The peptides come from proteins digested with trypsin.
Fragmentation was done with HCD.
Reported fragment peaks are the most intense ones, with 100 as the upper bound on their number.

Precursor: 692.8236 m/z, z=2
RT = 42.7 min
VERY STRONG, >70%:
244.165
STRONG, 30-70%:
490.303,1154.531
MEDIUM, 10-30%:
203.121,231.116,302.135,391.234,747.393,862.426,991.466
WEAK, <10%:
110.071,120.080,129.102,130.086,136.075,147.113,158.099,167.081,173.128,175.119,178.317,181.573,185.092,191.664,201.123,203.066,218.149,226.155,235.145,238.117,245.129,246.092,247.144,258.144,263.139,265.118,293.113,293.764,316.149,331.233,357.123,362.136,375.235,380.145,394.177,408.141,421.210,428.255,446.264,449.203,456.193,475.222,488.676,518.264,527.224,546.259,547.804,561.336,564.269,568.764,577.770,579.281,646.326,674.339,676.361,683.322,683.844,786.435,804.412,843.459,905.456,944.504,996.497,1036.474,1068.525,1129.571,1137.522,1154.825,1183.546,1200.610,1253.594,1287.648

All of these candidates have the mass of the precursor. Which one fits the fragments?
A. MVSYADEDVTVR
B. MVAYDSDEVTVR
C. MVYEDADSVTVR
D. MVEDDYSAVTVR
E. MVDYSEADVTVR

C, namely MVYEDADSVTVR. Matching b and y ions: 6 for A, 6 for B, 12 for C, 6 for D and 6 for E.

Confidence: secure, 99%
Marked peaks: imm Y = 136.075, y(1) = 175.119, a(2) = 203.121, b(2) = 231.116, int DSV = 302.135, y(3) = 375.235, b(3) = 394.177, int YED = 408.141, y(5) = 561.336, y(10)-H2O²⁺ = 568.764, y(10)²⁺ = 577.770, y(6) = 676.361, y(7) = 747.393, y(8) = 862.426, y(9) = 991.466, y(10) = 1154.531, y(11) = 1253.594